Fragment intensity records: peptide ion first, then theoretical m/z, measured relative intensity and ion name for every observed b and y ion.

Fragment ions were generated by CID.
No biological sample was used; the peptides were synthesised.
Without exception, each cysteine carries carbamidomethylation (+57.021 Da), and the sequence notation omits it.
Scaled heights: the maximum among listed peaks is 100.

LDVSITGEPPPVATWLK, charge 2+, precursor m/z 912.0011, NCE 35
> (415.219,1) [b4]
> (528.303,5) [b5]
> (547.324,2) [y4]
> (569.319,2) [y10(2+)]
> (618.361,2) [y5]
> (629.350,4) [b6]
> (686.372,2) [b7]
> (748.411,1) [y14(2+)]
> (797.946,10) [y15(2+)]
> (814.482,2) [y7]
> (815.415,41) [b8]
> (1008.588,100) [y9]
> (1009.520,7) [b10]
> (1137.630,7) [y10]
> (1194.652,18) [y11]
> (1205.641,2) [b12]
> (1276.678,2) [b13]
> (1295.699,38) [y12]
> (1408.783,2) [y13]

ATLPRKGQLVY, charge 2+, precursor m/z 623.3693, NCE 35
> (281.150,8) [y2]
> (286.176,16) [b3]
> (334.216,3) [b6(2+)]
> (362.727,3) [b7(2+)]
> (383.229,8) [b4]
> (426.756,5) [b8(2+)]
> (480.785,81) [y8(2+)]
> (483.298,16) [b9(2+)]
> (522.292,3) [y4]
> (532.832,100) [b10(2+)]
> (537.327,62) [y9(2+)]
> (539.330,14) [b5]
> (579.314,11) [y5]
> (587.851,19) [y10(2+)]
> (667.425,24) [b6]
> (707.409,11) [y6]
> (724.446,8) [b7]
> (852.505,27) [b8]
> (863.510,5) [y7]
> (960.562,78) [y8]
> (965.589,19) [b9]
> (1064.657,3) [b10]
> (1073.647,8) [y9]

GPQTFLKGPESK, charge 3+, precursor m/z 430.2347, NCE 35
> (147.113,2) [y1]
> (155.081,12) [b2]
> (230.624,2) [y4(2+)]
> (234.145,40) [y2]
> (259.134,5) [y5(2+)]
> (283.140,4) [b3]
> (323.182,10) [y6(2+)]
> (363.187,2) [y3]
> (379.724,8) [y7(2+)]
> (384.188,4) [b4]
> (386.721,1) [b7(2+)]
> (415.232,4) [b8(2+)]
> (453.258,18) [y8(2+)]
> (460.240,4) [y4]
> (503.782,55) [y9(2+)]
> (517.262,23) [y5]
> (528.280,20) [b10(2+)]
> (531.256,4) [b5]
> (567.811,100) [y10(2+)]
> (571.796,5) [b11(2+)]
> (616.338,4) [y11(2+)]
> (644.340,8) [b6]
> (645.357,7) [y6]
> (758.441,2) [y7]
> (772.435,2) [b7]

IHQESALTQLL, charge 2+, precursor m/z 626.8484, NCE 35
> (245.186,8) [y2]
> (251.150,2) [b2]
> (373.245,4) [y3]
> (440.730,4) [b8(2+)]
> (474.292,12) [y4]
> (504.759,47) [b9(2+)]
> (508.251,3) [b4]
> (561.301,100) [b10(2+)]
> (570.306,4) [y10(2+)]
> (587.376,6) [y5]
> (595.283,4) [b5]
> (658.413,1) [y6]
> (666.321,7) [b6]
> (745.445,2) [y7]
> (779.405,26) [b7]
> (880.452,10) [b8]
> (1008.511,27) [b9]
> (1121.595,2) [b10]

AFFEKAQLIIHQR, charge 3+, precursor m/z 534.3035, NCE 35
> (175.119,11) [y1]
> (219.113,7) [b2]
> (220.622,3) [y3(2+)]
> (277.164,21) [y4(2+)]
> (303.178,5) [y2]
> (312.163,1) [b5(2+)]
> (333.706,3) [y5(2+)]
> (366.181,2) [b3]
> (390.248,3) [y6(2+)]
> (411.711,2) [b7(2+)]
> (440.236,19) [y3]
> (454.277,4) [y7(2+)]
> (468.253,9) [b8(2+)]
> (489.796,7) [y8(2+)]
> (495.224,5) [b4]
> (524.795,34) [b9(2+)]
> (553.320,35) [y4]
> (581.337,3) [b10(2+)]
> (618.365,18) [y10(2+)]
> (623.319,3) [b5]
> (649.866,4) [b11(2+)]
> (666.405,7) [y5]
> (691.899,100) [y11(2+)]
> (694.356,3) [b6]
> (713.896,2) [b12(2+)]
> (765.433,5) [y12(2+)]
> (779.489,3) [y6]
> (822.414,4) [b7]
> (935.499,9) [b8]
> (1048.583,3) [b9]
> (1161.667,2) [b10]